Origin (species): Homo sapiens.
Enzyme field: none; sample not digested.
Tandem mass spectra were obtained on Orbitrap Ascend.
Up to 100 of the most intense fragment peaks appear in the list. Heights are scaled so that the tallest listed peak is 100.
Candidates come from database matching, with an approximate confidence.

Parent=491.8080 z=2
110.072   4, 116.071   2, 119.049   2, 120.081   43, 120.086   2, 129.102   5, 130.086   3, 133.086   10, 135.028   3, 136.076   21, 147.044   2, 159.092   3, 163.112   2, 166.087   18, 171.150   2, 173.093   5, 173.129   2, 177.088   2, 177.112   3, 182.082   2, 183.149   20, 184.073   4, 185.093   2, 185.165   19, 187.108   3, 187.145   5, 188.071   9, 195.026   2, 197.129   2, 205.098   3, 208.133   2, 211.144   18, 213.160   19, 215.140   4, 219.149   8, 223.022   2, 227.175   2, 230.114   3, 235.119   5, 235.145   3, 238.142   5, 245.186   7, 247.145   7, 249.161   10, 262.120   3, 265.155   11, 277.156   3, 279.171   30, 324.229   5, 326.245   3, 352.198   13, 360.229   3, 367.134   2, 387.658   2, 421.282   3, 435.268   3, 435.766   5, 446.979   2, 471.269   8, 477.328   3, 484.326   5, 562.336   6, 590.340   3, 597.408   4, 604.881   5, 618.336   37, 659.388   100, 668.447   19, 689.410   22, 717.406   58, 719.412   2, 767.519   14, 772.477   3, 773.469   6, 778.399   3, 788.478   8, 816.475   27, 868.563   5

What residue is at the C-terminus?
It is valine (V).

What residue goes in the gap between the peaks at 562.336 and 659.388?
For a gap of 97.052, the match is proline (P), with residue mass 97.053.

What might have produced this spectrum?
* LPLPPIPHV, probability 0.95

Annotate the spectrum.
H immonium at 110.072, a(2) at 183.149, b(2) at 211.144, b(3) at 324.229, y(3) at 352.198, b(4) at 421.282, y(8)(2+) at 435.268, y(5) at 562.336, y(6) at 659.388, y(7) at 772.477

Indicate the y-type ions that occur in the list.
y3, y5, y6, y7 and y8.